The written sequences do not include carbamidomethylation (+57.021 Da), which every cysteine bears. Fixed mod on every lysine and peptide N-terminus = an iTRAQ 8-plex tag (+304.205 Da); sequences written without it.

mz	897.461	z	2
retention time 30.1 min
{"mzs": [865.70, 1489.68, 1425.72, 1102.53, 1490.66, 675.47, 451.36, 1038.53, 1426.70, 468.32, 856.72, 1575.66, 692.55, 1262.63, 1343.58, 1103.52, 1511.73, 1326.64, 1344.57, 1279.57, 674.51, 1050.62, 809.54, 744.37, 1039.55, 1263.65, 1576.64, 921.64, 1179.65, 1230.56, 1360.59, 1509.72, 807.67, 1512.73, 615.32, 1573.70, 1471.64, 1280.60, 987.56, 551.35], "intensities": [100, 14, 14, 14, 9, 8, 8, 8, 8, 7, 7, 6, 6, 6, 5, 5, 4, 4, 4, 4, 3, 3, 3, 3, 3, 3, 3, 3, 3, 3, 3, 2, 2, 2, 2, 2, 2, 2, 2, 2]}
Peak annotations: 1102.53 is b6, 675.47 is y3-NH3, 451.36 is y1, 468.32 is b1, 692.55 is y3, 1343.58 is b8, 1103.52 is b6 isotope, 1344.57 is b8 isotope, 674.51 is y3-H2O, 1050.62 is y6, 744.37 is b3, 921.64 is y5, 1179.65 is y7, 1230.56 is b7, 615.32 is b2, 987.56 is b5
Top hit: YM[Oxidation]EENDQLK 0.99
Mods: oxidation on M2 | Explained intensity: 27% | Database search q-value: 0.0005 | Protein match: B-cell receptor-associated protein (Bcap31, A0A0G2JXK2) | Residues whose order the peaks leave open: none

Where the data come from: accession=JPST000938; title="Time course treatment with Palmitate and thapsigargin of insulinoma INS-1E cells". Sample organism: Rattus rattus. Recorded for this sample: material: INS-1E insulinoma cells; strain: INS-1E. The protein sample was treated with trypsin for digestion. Instrument: LTQ Orbitrap Velos (fragmentation by CID). Fragment m/z values are accurate only to about 0.5.